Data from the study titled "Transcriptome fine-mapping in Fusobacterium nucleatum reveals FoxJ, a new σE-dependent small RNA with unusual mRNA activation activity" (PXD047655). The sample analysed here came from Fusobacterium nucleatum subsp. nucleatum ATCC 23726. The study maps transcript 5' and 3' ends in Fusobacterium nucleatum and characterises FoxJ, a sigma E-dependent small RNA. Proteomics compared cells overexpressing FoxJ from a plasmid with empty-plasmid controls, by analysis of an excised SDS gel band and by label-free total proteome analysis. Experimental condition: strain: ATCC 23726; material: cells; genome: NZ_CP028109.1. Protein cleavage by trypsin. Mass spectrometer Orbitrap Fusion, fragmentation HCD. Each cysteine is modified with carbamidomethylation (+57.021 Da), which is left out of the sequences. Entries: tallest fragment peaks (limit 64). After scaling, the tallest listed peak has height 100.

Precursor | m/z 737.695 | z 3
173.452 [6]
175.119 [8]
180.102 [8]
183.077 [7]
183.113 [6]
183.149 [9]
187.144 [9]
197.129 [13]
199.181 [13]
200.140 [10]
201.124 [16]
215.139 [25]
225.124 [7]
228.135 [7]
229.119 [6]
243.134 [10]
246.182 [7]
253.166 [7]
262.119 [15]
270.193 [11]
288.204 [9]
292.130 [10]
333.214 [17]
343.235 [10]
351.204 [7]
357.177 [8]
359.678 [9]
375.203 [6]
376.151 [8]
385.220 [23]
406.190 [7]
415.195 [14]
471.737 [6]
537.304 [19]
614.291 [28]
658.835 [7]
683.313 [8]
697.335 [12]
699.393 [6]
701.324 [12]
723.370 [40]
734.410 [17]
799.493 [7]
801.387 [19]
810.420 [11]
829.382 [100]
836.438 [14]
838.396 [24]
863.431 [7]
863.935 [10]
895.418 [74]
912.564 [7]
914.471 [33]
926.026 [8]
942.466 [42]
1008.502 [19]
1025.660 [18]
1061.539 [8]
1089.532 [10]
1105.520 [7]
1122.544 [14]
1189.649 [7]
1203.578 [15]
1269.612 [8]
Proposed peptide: LRDGGDSQIFNLGN[Deamidated]GEGFSVK
Probability: 99%
Mods: deamidation on N14; Elemental formula: C95H147N27O34; Monoisotopic mass: 2210.0604 Da; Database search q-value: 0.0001; Organism: Fusobacterium nucleatum; Measured neutral mass: 2210.063 Da
Fragment matches: 200.140 -> int NL-CO, 228.135 -> int NL, 246.182 -> y(2), 253.166 -> b(2)-NH3, 262.119 -> int FN, 270.193 -> b(2), 292.130 -> int GFS, 333.214 -> y(3), 375.203 -> int IFN, 385.220 -> b(3), 406.190 -> b(8)-H2O++, 415.195 -> b(8)++, 471.737 -> b(9)++, 537.304 -> y(5), 614.291 -> b(6), 658.835 -> b(12)++, 683.313 -> b(7)-H2O, 701.324 -> b(7), 723.370 -> y(7), 801.387 -> a(8), 829.382 -> b(8), 838.396 -> y(8), 895.418 -> y(9), 914.471 -> a(9), 942.466 -> b(9), 1008.502 -> y(10), 1061.539 -> a(10), 1089.532 -> b(10), 1105.520 -> y(11)-NH3, 1122.544 -> y(11), 1203.578 -> b(11), 1269.612 -> y(12)